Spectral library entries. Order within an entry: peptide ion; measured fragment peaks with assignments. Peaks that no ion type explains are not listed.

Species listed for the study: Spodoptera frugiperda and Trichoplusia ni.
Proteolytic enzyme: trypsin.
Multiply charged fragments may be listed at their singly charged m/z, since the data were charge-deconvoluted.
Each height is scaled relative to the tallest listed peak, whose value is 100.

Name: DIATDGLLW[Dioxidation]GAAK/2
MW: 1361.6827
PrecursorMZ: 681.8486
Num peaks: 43
129.07 2 int GA
129.10 10 y1-H2O
130.09 5 y1-NH3
143.12 3 int GL-CO
145.10 5 int AT-CO
147.11 10 y1
155.08 3 int AT-H2O
159.09 2 imm W
171.11 2 int GL
173.09 7 int AT
185.13 2 int IA
199.07 2 int TD-H2O
199.18 3 int LL-CO
200.14 3 y2-H2O
201.12 100 a2
217.08 3 int TD
218.15 7 y2
227.18 2 int LL
229.12 40 b2
274.10 3 int TDG
286.14 4 int DGL
289.19 2 y3
300.16 9 b3
332.16 2 int LW[Dioxidation]
345.14 2 int ATDG
346.21 10 y4
347.14 3 int W[Dioxidation]GA
383.19 2 b4-H2O
387.19 2 int TDGL
401.21 2 b4
418.17 2 int W[Dioxidation]GAA
460.22 1 int LW[Dioxidation]GA
547.25 6 y5-NH3
564.28 12 y5
677.36 14 y6
790.44 3 y7
847.47 15 y8
944.48 2 y9-H2O
962.49 11 y9
1045.54 2 y10-H2O
1063.54 8 y10
1116.57 4 y11-H2O
1134.59 9 y11
Match probability: 90%

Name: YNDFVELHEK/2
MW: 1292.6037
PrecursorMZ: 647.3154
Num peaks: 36
110.07 15 imm H
120.08 12 imm F
129.10 6 y1-H2O
130.09 3 y1-NH3
136.08 100 imm Y
147.11 4 y1
201.12 1 int VE-CO
202.08 2 int ND-CO
223.16 2 int LH-CO
229.12 2 int VE
230.08 5 int ND
239.11 2 int HE-CO
249.10 3 int HE-H2O
251.15 7 int LH
258.14 6 y2-H2O
261.09 9 b2-NH3
267.11 13 int HE
276.16 6 y2
278.11 13 b2
376.11 5 b3-NH3
377.15 5 int NDF
380.19 10 int ELH
393.14 15 b3
413.21 25 y3
479.26 3 int VELH
491.21 4 int DFVE
509.23 4 int ELHE
526.30 11 y4
637.33 4 y5-H2O
655.34 14 y5
754.41 15 y6
901.48 9 y7
998.49 1 y8-H2O
1016.50 11 y8
1113.53 2 y9-NH3
1130.55 4 y9
Match probability: 90%

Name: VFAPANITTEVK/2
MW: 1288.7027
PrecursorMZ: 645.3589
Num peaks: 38
120.08 72 imm F
129.10 22 y1-H2O
130.09 30 y1-NH3
141.10 27 int AP-CO
147.11 25 y1
169.10 24 int AP
175.11 11 int TT-CO
185.09 6 int TT-H2O
186.09 2 int AN
191.12 6 int FA-CO
200.14 16 int NI-CO
203.10 8 int TT
215.14 3 int IT
219.11 4 int FA
219.15 100 a2
228.13 11 int NI
228.17 2 y2-H2O
231.10 2 int TE
240.14 4 int APA
246.18 17 y2
247.14 78 b2
283.14 26 int PAN
318.18 7 b3
354.18 4 int APAN
357.21 5 y3-H2O
375.23 2 y3
396.22 12 int PANI
430.23 3 int NITT
431.21 2 int TTEV
476.27 10 y4
497.27 3 int PANIT
577.32 18 y5
690.40 7 y6
804.44 20 y7
875.48 19 y8
955.51 3 y9-NH3
972.54 57 y9
1043.57 15 y10
Match probability: 99%

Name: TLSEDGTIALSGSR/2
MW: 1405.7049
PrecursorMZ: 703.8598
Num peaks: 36
158.09 2 y1-NH3
173.13 2 int LS-CO
175.12 6 y1
183.11 1 int LS-H2O
185.13 1 int IA
187.14 100 a2
189.09 7 int SE-CO
197.13 1 b2-H2O
199.07 2 int SE-H2O
201.12 3 int LS
215.14 26 b2
217.08 9 int SE
256.09 2 int DGT-H2O
262.15 1 y2
274.10 2 int DGT
284.16 5 b3-H2O
302.17 4 b3
314.10 1 int SED-H2O
319.17 5 y3
332.11 5 int SED
389.18 3 y4-NH3
406.20 13 y4
413.20 2 b4-H2O
519.29 12 y5
573.30 1 y6-NH3
585.25 2 b6-H2O
590.33 27 y6
804.46 7 y8
843.47 3 y9-H2O
861.48 30 y9
958.49 4 y10-H2O
976.51 25 y10
1087.54 3 y11-H2O
1105.55 11 y11
1174.57 5 y12-H2O
1192.58 49 y12
Match probability: 99%

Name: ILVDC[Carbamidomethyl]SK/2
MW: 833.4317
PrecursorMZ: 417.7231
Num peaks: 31
129.10 13 y1-H2O
130.09 5 y1-NH3
133.04 20 imm C(cam)
147.11 11 y1
185.16 12 int LV-CO
187.11 2 int VD-CO
199.18 100 a2
213.16 7 int LV
215.10 9 int VD
216.13 10 y2-H2O
220.08 4 int C[Carbamidomethyl]S-CO
227.18 24 b2
230.06 1 int C[Carbamidomethyl]S-H2O
234.14 34 y2
248.07 9 int C[Carbamidomethyl]S
276.07 9 int DC[Carbamidomethyl]
328.19 7 int LVD
363.10 3 int DC[Carbamidomethyl]S
375.13 13 int VDC[Carbamidomethyl]
376.17 6 y3-H2O
377.15 6 y3-NH3
394.18 77 y3
462.16 2 int VDC[Carbamidomethyl]S
488.22 2 int LVDC[Carbamidomethyl]
491.19 4 y4-H2O
492.18 4 y4-NH3
509.20 62 y4
590.26 5 y5-H2O
608.27 93 y5
703.34 2 y6-H2O
721.35 45 y6
Match probability: 99%